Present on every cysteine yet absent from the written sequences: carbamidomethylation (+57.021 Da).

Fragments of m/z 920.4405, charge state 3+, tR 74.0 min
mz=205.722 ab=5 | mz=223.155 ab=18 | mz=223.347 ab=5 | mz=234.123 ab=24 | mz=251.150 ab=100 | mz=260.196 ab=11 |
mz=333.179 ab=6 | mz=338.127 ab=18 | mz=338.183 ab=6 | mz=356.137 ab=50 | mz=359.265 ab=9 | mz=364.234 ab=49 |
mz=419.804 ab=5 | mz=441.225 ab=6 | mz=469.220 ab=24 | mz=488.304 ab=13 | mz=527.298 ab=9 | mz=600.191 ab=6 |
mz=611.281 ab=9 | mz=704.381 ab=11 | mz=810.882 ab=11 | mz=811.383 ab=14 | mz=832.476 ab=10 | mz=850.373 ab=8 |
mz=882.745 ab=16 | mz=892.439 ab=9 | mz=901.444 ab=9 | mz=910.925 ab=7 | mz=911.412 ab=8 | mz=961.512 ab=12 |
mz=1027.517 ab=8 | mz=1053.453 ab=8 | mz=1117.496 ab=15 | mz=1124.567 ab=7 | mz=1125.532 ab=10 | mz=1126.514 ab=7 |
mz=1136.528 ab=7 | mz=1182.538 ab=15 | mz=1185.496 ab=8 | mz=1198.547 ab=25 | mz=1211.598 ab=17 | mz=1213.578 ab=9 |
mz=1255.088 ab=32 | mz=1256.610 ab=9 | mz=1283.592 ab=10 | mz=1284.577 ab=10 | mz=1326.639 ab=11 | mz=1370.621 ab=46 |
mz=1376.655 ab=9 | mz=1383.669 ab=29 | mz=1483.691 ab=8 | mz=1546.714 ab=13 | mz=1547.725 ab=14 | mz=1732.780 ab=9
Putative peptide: IHIYKDEQWYGDSYEKTDEVLK
Estimated probability: 0.90
Close rivals: nothing close
Modifications: none; Precursor error: -4.7 ppm; Share of listed intensity explained: 55%; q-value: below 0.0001; Neutral mass: 2758.300 Da
Peak identities: 223.155 = a2, 251.150 = b2, 260.196 = y2, 359.265 = y3, 364.234 = b3, 441.225 = b7-H2O++, 488.304 = y4, 527.298 = b4, 704.381 = y6, 832.476 = y7, 882.745 = y21+++, 961.512 = y8, 1027.517 = b8, 1124.567 = y9, 1136.528 = b18++, 1198.547 = y19++, 1211.598 = y10, 1213.578 = b9, 1255.088 = y20++, 1326.639 = y11, 1376.655 = b10, 1383.669 = y12, 1546.714 = y13, 1547.725 = y13 isotope, 1732.780 = y14
Another precursor seems to contribute: MSHISTGGGASLEFMEGK [z=2] - 333.179 = y3, 356.137 = b3, 469.220 = b4, 611.281 = y5, 1182.538 = y12, 1283.592 = y13, 1370.621 = y14

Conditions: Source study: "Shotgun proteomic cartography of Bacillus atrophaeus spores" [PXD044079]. Sample organism: Bacillus atrophaeus ATCC 9372. Recorded for this sample: strain: ATCC 9372; material: spores; extract: SDS-PAGE single band, trypsin digest. The proteins were cleaved with trypsin. Analysis was carried out on Q Exactive HF.